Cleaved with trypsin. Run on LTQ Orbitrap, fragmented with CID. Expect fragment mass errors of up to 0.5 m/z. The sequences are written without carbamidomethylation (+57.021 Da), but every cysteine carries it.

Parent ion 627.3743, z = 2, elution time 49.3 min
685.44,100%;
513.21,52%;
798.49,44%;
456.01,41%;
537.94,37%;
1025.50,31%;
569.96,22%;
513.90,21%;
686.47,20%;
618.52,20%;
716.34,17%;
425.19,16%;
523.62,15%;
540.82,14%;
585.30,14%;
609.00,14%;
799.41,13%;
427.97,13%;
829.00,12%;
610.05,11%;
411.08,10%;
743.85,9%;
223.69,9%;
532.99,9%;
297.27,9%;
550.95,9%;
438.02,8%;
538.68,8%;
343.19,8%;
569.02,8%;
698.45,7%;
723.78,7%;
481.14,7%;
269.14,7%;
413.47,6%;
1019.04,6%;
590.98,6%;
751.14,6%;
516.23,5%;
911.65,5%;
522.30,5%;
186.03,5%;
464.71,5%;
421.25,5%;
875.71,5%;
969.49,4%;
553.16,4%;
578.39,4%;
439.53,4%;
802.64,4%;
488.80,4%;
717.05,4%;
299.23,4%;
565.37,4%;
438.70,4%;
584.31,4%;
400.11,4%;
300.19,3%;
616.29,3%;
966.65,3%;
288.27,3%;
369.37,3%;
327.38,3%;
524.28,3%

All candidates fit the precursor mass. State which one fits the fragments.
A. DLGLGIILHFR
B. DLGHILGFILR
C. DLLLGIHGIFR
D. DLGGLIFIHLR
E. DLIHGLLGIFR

Result: D, DLGGLIFIHLR.

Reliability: 0.99
Matched peaks: {"288.27": "y2", "425.19": "y3", "537.94": "y4", "685.44": "y5", "798.49": "y6", "911.65": "y7", "1025.50": "y9", "513.21": "y9(2+)", "569.96": "y10(2+)", "716.34": "b7", "966.65": "b9", "438.02": "b5-H2O", "698.45": "b7-H2O", "456.01": "b5 or y7(2+)", "618.52": "parent-H2O(2+)", "686.47": "y5+i", "799.41": "y6+i"}